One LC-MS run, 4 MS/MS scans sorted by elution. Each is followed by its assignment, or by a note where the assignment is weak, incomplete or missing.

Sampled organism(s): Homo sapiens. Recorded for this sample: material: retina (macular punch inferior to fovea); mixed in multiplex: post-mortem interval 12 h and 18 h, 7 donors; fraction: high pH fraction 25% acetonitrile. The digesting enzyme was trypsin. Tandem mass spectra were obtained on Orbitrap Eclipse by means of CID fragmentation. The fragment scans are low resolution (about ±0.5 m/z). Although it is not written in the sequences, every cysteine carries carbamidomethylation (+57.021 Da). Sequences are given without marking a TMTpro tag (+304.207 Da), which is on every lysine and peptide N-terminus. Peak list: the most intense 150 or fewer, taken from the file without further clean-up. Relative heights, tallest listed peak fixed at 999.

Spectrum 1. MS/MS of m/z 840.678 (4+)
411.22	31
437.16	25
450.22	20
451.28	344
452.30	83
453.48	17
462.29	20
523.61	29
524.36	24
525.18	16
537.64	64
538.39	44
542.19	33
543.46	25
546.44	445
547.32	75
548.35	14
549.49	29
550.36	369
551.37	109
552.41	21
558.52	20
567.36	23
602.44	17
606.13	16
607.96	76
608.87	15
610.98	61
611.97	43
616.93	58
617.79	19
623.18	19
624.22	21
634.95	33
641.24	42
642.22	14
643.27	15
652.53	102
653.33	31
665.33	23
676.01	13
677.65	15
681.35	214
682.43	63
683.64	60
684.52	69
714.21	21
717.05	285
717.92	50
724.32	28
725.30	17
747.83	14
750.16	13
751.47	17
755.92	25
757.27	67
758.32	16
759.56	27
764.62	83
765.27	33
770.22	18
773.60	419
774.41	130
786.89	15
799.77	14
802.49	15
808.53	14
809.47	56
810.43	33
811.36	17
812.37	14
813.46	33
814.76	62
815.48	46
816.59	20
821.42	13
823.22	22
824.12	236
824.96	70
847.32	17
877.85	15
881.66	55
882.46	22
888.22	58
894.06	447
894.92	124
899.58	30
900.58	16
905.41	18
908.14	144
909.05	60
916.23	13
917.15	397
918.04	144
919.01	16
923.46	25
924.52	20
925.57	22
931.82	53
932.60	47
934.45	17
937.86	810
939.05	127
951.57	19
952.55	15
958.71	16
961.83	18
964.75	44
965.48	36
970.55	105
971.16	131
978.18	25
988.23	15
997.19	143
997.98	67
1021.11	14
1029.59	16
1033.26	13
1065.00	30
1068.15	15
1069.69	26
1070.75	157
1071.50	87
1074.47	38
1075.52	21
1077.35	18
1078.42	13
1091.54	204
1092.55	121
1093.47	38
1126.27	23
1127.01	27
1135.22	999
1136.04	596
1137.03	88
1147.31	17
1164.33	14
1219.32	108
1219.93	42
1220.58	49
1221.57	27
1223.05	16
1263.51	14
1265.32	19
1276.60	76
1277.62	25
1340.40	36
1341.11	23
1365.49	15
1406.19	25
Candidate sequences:
1. AYHEQLSVAEITN[Deamidated]ACFEPANQMVK [probable]
Calculated mass: 3358.6823 Da | Bonds covered: 13 of 23
Annotation: y1 at 451.28 | y1+i at 452.30 | y7(2+) at 546.44 | y2 at 550.36 | y2+i at 551.37 | b9(2+) at 652.53 | y3 at 681.35 | y3+i at 682.43 | b10(2+) at 717.05 | y10(2+) or b11-H2O(2+) at 764.62 | b11(2+) at 773.60 | y4 at 809.47 | y4+i at 810.43 | b12(2+) at 824.12 | y13(2+) or b14-H2O(2+) at 908.14 | b14(2+) at 917.15 | y5 at 923.46 | b15(2+) at 997.19 | b16(2+) at 1070.75 | y7 at 1091.54 | y7+i at 1092.55 | b17(2+) at 1135.22 | b19(2+) at 1219.32 | y8 at 1220.58 | y8+i at 1221.57

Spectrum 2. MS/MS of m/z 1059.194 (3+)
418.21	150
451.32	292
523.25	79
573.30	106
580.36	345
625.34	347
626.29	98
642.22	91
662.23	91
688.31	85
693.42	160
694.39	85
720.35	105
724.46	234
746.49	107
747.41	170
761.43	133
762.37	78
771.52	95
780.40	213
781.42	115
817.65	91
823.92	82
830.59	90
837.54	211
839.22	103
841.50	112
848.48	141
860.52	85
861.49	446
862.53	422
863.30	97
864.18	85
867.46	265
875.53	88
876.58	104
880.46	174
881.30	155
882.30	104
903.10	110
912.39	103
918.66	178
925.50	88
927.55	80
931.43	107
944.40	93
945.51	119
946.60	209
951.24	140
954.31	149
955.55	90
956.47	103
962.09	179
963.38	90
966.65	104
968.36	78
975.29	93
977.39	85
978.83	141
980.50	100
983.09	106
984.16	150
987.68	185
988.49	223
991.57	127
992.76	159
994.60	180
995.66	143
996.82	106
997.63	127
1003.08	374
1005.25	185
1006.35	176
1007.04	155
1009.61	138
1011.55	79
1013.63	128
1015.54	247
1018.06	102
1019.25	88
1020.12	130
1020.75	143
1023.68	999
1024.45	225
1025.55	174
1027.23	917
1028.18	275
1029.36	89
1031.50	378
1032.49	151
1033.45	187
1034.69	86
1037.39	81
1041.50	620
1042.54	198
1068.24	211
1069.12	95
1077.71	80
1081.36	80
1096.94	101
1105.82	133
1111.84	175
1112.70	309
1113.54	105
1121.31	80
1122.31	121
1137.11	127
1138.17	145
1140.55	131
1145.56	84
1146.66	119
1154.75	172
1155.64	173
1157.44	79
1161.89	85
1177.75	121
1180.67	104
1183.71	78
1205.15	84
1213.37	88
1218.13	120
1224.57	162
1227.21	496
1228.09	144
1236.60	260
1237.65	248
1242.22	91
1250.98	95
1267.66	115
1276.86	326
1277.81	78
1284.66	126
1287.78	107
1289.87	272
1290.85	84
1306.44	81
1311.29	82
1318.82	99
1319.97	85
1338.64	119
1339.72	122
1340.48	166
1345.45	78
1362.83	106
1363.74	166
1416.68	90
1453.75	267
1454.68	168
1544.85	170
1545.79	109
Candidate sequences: unidentified

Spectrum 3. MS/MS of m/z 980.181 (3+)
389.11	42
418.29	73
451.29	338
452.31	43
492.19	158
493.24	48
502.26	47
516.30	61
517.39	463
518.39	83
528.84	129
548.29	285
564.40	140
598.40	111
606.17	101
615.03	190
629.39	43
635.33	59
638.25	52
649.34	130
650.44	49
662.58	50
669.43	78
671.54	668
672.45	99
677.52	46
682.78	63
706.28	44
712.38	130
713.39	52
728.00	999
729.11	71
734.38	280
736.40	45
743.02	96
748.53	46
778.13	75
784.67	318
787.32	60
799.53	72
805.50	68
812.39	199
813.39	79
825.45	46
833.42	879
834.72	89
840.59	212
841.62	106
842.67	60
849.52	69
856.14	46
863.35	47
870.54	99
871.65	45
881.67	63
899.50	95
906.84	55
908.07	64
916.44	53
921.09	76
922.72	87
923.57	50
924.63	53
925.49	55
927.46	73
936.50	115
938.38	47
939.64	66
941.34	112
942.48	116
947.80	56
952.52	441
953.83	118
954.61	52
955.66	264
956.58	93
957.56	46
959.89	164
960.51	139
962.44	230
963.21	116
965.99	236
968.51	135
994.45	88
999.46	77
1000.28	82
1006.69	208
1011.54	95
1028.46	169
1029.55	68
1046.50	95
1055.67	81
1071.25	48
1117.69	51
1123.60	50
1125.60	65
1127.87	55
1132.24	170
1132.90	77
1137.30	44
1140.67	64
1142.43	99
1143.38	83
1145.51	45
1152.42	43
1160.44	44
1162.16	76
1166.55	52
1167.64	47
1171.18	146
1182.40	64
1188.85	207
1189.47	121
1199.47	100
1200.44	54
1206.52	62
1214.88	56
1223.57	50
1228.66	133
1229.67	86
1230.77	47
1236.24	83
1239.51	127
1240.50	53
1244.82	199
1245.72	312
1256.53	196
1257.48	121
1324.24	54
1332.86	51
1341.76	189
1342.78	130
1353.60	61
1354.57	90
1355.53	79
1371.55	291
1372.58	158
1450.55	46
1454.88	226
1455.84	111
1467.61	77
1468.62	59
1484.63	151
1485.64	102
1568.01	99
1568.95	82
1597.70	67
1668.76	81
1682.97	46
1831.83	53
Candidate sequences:
1. LVPLLDTGDIIIDGGNSEYR[Deamidated]DTTR [probable]
Calculated mass: 2937.5256 Da | Bonds covered: 16 of 23 | Source protein: 6-phosphogluconate dehydrogenase, decarboxylating (PGD, P52209) | Species: Homo sapiens
Annotation: b1 at 418.29 | y4 at 492.19 | y4+i at 493.24 | b2 at 517.39 | b2+i at 518.39 | y5 at 649.34 | y5+i at 650.44 | b10(2+) at 671.54 | b11(2+) at 728.00 | y13(2+) at 743.02 | b12(2+) at 784.67 | y14(2+) at 799.53 | y6 at 812.39 | y6+i at 813.39 | b5 at 840.59 | b5+i at 841.62 | b14(2+) at 870.54 | b15(2+) at 899.50 | y7 at 941.34 | b6 at 955.66 | b6+i at 956.58 | y8 at 1028.46 | y8+i at 1029.55 | y9 at 1142.43 | y9+i at 1143.38 | y10 at 1199.47 | y10+i at 1200.44 | b9 at 1228.66 | b9+i at 1229.67 | y11-NH3 at 1239.51 | y11-NH3+i at 1240.50 | y11 at 1256.53 | y11+i at 1257.48 | b10 at 1341.76 | b10+i at 1342.78 | y12-H2O at 1353.60 | y12-NH3 at 1354.57 | y12-NH3+i at 1355.53 | y12 at 1371.55 | y12+i at 1372.58 | b11 at 1454.88 | b11+i at 1455.84 | y13 at 1484.63 | y13+i at 1485.64 | b12 at 1568.01 | b12+i at 1568.95 | y14 at 1597.70 | b13 at 1682.97

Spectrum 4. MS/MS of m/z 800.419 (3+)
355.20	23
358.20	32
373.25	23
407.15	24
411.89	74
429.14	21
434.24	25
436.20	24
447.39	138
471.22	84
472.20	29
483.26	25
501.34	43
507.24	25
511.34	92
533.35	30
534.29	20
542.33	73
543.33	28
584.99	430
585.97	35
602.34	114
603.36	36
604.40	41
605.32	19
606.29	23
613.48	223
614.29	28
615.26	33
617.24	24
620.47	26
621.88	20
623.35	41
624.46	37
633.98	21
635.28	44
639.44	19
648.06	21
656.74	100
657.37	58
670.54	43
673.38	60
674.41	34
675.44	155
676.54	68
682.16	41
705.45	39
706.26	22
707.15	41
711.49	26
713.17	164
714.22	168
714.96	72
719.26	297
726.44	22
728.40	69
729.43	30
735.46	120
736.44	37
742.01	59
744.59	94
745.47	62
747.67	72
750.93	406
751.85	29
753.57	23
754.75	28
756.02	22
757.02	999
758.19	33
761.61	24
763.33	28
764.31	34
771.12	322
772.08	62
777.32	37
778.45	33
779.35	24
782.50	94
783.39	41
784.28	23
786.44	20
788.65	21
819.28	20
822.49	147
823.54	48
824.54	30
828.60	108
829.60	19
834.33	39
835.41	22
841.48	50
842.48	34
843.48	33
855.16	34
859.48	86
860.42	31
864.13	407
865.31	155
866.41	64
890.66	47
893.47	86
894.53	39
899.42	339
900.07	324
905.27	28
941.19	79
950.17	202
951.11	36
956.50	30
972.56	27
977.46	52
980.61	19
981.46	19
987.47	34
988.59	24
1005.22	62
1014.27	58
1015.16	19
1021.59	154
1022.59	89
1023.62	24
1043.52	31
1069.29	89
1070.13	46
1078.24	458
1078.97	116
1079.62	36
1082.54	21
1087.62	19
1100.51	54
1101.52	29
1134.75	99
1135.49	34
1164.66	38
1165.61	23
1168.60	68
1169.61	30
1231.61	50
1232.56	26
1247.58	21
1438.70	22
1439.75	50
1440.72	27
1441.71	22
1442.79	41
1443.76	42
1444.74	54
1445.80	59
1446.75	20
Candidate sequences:
1. EVAAFAQFGSDLDAATQQLL [probable]
Calculated mass: 2398.2341 Da | Bonds covered: 19 of 19 | Source protein: ATP synthase F(1) complex subunit alpha, mitochondrial (ATP5F1A, P25705) | Species: Homo sapiens
Annotation: y3 at 373.25 | b1 at 434.24 | b6(2+) at 447.39 | y4 at 501.34 | b7(2+) at 511.34 | b2 at 533.35 | b8(2+) at 584.99 | y5 at 602.34 | y5+i at 603.36 | b3 at 604.40 | b3+i at 605.32 | b9(2+) at 613.48 | b10(2+) at 656.74 | y6 at 673.38 | y6+i at 674.41 | b4 at 675.44 | b4+i at 676.54 | b11(2+) at 714.22 | y7-H2O at 726.44 | y7 at 744.59 | b12(2+) at 771.12 | b5 at 822.49 | b5+i at 823.54 | b13(2+) at 828.60 | y8-H2O at 841.48 | y8 at 859.48 | y8+i at 860.42 | b14(2+) at 864.13 | b6 at 893.47 | b6+i at 894.53 | b15(2+) at 899.42 | b16(2+) at 950.17 | y9 at 972.56 | b7 at 1021.59 | b7+i at 1022.59 | b18-H2O(2+) at 1069.29 | b18(2+) at 1078.24 | y10 at 1087.62 | b19(2+) at 1134.75 | b8 at 1168.60 | b8+i at 1169.61 | y12 at 1231.61 | y12+i at 1232.56